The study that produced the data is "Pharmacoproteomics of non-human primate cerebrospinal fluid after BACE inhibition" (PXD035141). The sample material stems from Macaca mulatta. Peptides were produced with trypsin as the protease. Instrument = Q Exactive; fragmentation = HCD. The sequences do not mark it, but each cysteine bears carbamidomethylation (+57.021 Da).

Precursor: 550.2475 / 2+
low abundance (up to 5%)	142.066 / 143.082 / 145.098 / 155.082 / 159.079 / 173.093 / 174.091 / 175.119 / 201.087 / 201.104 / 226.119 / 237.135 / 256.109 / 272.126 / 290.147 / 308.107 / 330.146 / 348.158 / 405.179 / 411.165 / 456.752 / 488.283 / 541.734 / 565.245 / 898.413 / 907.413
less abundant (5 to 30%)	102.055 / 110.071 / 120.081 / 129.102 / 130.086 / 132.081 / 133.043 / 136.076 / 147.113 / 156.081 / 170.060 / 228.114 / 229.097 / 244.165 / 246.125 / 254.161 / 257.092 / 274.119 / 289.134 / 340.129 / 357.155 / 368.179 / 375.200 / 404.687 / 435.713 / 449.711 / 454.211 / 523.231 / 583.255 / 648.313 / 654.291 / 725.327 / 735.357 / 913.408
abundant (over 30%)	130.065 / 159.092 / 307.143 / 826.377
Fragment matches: 147.113 = y(1)+, 307.143 = y(2)+, 454.211 = y(3)+, 583.255 = y(4)+, 654.291 = y(5)+, 725.327 = y(6)+, 826.377 = y(7)+, 913.408 = y(8)+, 274.119 = b(2)+, 129.102 = y(1)-H2O+, 130.086 = y(1)-NH3+, 289.134 = y(2)-H2O+, 565.245 = y(4)-H2O+, 404.687 = y(7)-H2O++, 405.179 = y(7)-NH3++, 256.109 = b(2)-H2O+, 357.155 = b(3)-H2O+, 246.125 = a(2)+, 541.734 = p-NH3++, 143.082 = AA internal, 145.098 = TA-CO internal, 155.082 = TA-H2O internal, 173.093 = TA internal, 201.087 = AE internal, 272.126 = AAE internal, 308.107 = FC internal, 330.146 = AEF-H2O internal, 348.158 = AEF internal, 102.055 = immonium E, 120.081 = immonium F, 133.043 = immonium C(cam), 159.092 = immonium W
Interpretation: WSTAAEFCK
How sure: almost certain
Calculated mass: 1098.4804 Da; Mass error: +0.0 ppm; Explained intensity: 61%; Cleavages seen: 8 of 8; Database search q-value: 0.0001; Neutral mass: 1098.480 Da; Residues the ladder does not order: none